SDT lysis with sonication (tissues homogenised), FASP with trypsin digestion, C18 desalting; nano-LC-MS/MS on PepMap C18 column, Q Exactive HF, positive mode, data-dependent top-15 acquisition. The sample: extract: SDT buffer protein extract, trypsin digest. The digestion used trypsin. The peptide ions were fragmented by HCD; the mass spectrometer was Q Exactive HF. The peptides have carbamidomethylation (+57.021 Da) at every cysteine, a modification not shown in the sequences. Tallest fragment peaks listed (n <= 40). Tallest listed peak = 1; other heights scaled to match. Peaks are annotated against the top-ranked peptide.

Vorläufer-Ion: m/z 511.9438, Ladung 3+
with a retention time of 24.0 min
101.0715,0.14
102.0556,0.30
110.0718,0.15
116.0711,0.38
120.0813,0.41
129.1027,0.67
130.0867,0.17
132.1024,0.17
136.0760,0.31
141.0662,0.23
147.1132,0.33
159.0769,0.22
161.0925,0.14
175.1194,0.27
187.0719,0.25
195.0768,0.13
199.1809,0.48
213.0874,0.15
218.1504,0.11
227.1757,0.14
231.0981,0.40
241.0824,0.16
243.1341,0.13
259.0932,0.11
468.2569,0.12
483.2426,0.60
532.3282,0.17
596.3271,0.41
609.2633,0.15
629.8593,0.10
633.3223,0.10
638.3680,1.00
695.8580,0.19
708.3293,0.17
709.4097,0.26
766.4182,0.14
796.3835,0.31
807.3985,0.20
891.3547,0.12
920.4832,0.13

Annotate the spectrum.
m/z 175.1194: y1
m/z 483.2426: y4
m/z 596.3271: y5
m/z 709.4097: y6
m/z 532.3282: y9^2
m/z 638.3680: y11^2
m/z 259.0932: b2
m/z 629.8593: y11-NH3^2
m/z 241.0824: b2-H2O
m/z 609.2633: b5-H2O
m/z 708.3293: b6-H2O
m/z 807.3985: b7-H2O
m/z 920.4832: b8-H2O
m/z 102.0556: a1
m/z 231.0981: a2
m/z 199.1809: int. LL-CO
m/z 213.0874: int. PD
m/z 227.1757: int. LL
m/z 468.2569: int. PDRV
m/z 110.0718: imm(H)

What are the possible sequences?
- EEPDRVVLLGNHR (0.99)

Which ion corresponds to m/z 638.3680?
What appears at m/z 638.3680 is y11^2, namely the last 11 residues (PDRVVLLGNHR), charge 2+.

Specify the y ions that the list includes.
y1, y4, y5, y6, y9 and y11.

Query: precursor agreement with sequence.
From the calculated m/z, 511.9426, an error of +2.4 ppm follows.

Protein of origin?
glutamate carboxypeptidase II (LOC116305801, A0A6P8IWW8, Actinia tenebrosa), residues 376 to 388; number of other genes with the same peptide: 1.